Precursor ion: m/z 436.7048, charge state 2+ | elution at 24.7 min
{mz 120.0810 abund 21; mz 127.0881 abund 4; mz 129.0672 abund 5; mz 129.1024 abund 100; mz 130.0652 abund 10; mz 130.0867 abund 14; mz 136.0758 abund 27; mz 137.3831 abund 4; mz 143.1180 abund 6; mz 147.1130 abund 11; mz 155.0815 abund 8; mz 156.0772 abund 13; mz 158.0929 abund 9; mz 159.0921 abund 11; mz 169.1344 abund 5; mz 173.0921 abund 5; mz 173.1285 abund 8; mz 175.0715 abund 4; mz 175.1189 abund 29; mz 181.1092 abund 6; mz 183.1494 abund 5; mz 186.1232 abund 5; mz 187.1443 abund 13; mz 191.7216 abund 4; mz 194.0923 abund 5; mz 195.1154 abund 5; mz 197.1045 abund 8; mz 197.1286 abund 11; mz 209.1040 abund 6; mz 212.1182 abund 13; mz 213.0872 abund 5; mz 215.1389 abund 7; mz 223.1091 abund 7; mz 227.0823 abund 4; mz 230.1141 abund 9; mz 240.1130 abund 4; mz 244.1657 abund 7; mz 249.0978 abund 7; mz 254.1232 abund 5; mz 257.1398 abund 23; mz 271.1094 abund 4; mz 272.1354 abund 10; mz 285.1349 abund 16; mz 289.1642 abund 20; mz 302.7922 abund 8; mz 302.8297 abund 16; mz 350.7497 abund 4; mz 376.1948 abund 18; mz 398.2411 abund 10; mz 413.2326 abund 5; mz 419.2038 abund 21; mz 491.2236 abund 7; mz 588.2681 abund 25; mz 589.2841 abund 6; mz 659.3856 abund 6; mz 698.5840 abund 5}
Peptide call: HFPDSNR
Posterior probability: 0.99
Modified residues: none; Molecular formula: C37H53N13O12; Error: +1.6 ppm; Share of listed intensity explained: 28%; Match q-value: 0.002; Measured neutral mass: 871.395 Da
Fragment matches:
m/z 120.08: immonium F
m/z 158.09: y1-NH3+
m/z 175.12: y1+
m/z 257.14: a2+
m/z 272.14: y2-NH3+
m/z 285.13: b2+
m/z 289.16: y2+
m/z 376.19: y3+
m/z 491.22: y4+
m/z 588.27: y5+

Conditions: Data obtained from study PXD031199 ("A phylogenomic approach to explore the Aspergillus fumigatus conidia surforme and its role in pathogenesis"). Experimental condition: material: conidial surface peptides (trypsin shaving); medium: potato dextrose agar. Proteolytic enzyme: trypsin. The instrument used was Q Exactive HF.